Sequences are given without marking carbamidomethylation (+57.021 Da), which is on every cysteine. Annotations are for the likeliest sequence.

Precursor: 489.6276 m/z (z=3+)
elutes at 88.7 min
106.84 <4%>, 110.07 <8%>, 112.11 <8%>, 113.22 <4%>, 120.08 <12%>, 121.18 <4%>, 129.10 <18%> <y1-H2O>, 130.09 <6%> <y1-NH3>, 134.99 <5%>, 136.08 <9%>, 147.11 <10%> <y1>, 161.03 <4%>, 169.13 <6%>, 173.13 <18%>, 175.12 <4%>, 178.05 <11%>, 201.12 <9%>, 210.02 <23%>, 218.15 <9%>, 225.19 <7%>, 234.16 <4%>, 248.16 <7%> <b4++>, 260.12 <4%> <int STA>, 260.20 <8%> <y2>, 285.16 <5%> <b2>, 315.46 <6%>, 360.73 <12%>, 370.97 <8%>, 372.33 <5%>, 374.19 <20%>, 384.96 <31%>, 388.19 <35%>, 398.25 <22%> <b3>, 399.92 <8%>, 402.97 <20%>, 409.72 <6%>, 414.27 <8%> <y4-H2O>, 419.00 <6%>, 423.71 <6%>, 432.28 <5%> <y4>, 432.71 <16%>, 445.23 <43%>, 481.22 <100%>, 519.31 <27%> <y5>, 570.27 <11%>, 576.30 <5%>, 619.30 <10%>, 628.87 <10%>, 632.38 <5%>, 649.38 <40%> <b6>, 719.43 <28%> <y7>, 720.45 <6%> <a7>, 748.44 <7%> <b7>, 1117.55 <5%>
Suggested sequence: QRLPPGVSLSTALK, very strong
Monoisotopic mass: 1465.8617 Da | Precursor mass error: -0.5 ppm | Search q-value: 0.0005 | Precursor neutral mass: 1465.861 Da | Residues whose order the peaks leave open: Q1-R2, P5-G6, S8-L9, T11-A12

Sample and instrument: The study covers Leishmania tarentolae and Trypanosoma cruzi cruzi. Digestion was done with trypsin. Instrument: Q Exactive.